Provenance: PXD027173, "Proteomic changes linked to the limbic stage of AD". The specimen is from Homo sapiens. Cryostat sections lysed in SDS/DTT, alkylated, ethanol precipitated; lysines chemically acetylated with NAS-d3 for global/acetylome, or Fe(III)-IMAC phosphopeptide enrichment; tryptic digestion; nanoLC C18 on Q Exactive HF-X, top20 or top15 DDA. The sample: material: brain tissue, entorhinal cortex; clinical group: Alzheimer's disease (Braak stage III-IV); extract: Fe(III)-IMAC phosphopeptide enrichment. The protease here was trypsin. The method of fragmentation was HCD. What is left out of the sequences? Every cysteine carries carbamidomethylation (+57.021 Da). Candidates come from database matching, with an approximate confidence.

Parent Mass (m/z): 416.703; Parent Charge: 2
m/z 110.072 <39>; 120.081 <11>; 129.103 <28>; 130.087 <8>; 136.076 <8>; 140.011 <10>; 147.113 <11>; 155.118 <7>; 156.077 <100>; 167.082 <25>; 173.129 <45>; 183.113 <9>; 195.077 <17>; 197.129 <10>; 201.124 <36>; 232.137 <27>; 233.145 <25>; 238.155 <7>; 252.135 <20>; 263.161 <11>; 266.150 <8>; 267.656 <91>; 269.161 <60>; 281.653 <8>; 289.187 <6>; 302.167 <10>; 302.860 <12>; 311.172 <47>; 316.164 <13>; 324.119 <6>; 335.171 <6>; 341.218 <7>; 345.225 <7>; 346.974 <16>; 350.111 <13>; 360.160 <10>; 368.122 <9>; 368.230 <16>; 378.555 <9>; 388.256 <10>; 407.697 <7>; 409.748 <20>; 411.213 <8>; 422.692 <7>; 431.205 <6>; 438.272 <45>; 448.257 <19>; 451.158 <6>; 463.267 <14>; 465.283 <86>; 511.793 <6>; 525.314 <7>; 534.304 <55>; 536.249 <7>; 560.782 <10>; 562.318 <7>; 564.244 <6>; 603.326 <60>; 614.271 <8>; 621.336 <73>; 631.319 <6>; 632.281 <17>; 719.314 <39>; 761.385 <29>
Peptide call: LSS[Phospho]PVLH [0.99]
Modifications: phosphorylation on S3; Molecular formula: C34H58N9O13P; Monoisotopic mass: 831.3892 Da; Share of listed intensity explained: 60%; Backbone bonds with an ion: 6 of 6; Precursor neutral mass: 831.391 Da; Termini: one end was not made by the enzyme; Order not fixed by the main ion series: none
Marked peaks: {"y1": 156.077, "y2": 269.161, "y3": 368.230, "y4": 465.283, "y4^2": 233.145, "y5": 632.281, "y6": 719.314, "y6^2": 360.160, "b2": 201.124, "b3": 368.122, "b5": 564.244, "y5-98": 534.304, "y5-18": 614.271, "y5-98^2": 267.656, "y6-98": 621.336, "y6-98^2": 311.172, "b2-18": 183.113, "b3-18": 350.111, "a2": 173.129, "a5": 536.249, "precursor-18^2": 407.697, "internal PV": 197.129, "internal SS[Phospho]PV": 451.158, "Imm-H": 110.072}